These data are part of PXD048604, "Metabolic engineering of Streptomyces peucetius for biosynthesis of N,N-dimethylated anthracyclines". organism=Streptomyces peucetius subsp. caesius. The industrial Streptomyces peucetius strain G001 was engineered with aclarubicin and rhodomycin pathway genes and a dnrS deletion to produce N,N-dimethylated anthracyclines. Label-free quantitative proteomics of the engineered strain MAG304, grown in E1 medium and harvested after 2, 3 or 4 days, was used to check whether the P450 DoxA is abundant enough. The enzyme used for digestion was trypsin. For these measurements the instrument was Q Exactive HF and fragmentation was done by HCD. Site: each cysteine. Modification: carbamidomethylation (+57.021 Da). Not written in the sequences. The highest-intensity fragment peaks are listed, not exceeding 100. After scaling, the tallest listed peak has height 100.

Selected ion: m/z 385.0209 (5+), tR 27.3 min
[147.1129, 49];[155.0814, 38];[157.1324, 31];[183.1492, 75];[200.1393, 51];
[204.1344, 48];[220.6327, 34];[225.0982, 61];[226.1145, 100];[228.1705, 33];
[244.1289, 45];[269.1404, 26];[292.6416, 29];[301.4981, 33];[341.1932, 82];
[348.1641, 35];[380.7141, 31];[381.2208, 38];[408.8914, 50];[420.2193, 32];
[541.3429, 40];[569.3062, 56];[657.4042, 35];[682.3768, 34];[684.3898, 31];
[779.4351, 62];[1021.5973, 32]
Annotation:
m/z 147.1129: y1
m/z 204.1344: y2
m/z 341.1932: y3
m/z 220.6327: y4++
m/z 569.3062: y5
m/z 682.3768: y6
m/z 779.4351: y7
m/z 228.1705: b2
m/z 657.4042: b6
m/z 381.2208: y7-H2O++
Sequence: VKVDKSELDKPLEVHGK, firm, 99%
PTMs: none | Elemental formula: C85H145N23O27 | Calculated mass: 1920.0680 Da | Precursor mass error: +0.0 ppm | Share of listed intensity explained: 39% | Cleavages seen: 9 of 16 | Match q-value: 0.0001